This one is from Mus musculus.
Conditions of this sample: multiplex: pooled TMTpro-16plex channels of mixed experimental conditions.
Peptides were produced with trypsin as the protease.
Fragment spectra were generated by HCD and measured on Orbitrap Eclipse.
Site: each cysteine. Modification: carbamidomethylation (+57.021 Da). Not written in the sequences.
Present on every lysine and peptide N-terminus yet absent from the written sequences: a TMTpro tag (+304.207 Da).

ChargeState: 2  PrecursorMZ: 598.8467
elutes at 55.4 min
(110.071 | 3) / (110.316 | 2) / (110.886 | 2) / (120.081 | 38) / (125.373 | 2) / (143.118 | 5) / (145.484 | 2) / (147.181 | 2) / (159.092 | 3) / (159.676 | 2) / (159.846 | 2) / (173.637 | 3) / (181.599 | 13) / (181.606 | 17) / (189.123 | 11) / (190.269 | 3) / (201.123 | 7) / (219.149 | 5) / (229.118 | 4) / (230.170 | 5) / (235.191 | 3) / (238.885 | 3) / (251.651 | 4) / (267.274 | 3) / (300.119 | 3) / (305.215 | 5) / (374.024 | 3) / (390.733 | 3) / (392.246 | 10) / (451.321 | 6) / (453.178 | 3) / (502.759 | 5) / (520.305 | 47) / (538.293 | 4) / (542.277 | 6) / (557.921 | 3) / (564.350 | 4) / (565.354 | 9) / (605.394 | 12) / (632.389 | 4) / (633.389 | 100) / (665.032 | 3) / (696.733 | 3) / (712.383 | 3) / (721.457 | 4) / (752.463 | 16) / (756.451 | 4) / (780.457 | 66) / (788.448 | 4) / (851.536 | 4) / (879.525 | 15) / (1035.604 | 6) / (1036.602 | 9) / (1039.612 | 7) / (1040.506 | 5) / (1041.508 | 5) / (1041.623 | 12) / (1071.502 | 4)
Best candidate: SQLFVEGL
Match probability: 95%
Other possibilities: nothing close
Mods: only the fixed ones
Elemental formula: C49[13C]7H90N10[15N]2O16
Monoisotopic mass: 1195.6773 Da
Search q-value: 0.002
Source protein: Nardilysin (Nrdc, Q8BHG1)
Protein's organism: Mus musculus
Observed mass: 1195.679 Da
Ions assigned: b3+ = 633.389 | b4+ = 780.457 | b2+ = 520.305 | immonium F = 120.081 | a4+ = 752.463 | b5+ = 879.525 | a3+ = 605.394 | y2+ = 189.123 | b1+ = 392.246 | int. VE-CO = 201.123 | intact tag = 305.215 | int. VE = 229.118 | a5+ = 851.536